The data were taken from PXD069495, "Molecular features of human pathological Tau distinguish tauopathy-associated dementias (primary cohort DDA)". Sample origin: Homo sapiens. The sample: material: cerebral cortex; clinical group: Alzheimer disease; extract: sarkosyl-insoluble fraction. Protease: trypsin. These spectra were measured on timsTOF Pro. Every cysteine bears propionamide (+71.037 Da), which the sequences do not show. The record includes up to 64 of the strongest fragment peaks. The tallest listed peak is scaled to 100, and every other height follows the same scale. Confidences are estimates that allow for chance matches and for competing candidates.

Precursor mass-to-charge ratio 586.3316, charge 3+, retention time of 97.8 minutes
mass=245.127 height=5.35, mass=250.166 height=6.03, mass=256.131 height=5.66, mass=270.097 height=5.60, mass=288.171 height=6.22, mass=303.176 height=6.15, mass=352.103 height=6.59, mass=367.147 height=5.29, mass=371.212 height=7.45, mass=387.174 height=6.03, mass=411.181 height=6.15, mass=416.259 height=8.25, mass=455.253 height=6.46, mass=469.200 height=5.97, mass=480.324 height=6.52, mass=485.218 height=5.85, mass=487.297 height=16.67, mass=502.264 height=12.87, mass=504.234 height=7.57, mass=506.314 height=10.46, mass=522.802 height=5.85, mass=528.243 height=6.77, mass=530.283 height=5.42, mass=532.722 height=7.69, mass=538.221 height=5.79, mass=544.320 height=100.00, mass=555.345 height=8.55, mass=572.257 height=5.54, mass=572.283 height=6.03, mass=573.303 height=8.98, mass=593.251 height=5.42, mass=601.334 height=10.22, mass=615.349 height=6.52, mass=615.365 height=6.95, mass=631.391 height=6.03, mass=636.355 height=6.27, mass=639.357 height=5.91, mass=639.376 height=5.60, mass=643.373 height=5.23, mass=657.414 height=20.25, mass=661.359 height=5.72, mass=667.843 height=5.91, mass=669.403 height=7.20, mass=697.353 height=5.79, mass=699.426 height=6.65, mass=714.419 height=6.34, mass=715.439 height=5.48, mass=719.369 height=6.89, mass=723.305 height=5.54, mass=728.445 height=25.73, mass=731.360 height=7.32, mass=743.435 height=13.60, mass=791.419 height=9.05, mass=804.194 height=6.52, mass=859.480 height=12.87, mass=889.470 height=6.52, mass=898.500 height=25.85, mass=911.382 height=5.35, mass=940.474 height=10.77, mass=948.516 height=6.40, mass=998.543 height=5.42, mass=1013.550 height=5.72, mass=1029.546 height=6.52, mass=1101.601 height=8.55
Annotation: 303.176 y3 +AGR | 416.259 y4 +I | 487.297 y5 +A | 544.320 y6 +G | 657.414 y7 +I | 728.445 y8 +A | 859.480 y9 +M | 601.334 b6 | 714.419 b7 +I | 898.500 b9 +PS | 1029.546 b10 +M | 502.264 int PSGLF | 615.349 int PSGLFI
Peptide: VPSGLFIPSMAIGAIAGR
Match confidence: 0.99
Modified residues: none
Share of listed intensity explained: 43%
Backbone bonds with an ion: 9 of 17
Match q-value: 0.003
Protein match: H(+)/Cl(-) exchange transporter 3 (CLCN3, P51790)
Position in protein: 522-539
Protein's organism: Homo sapiens
Measured neutral mass: 1755.973 Da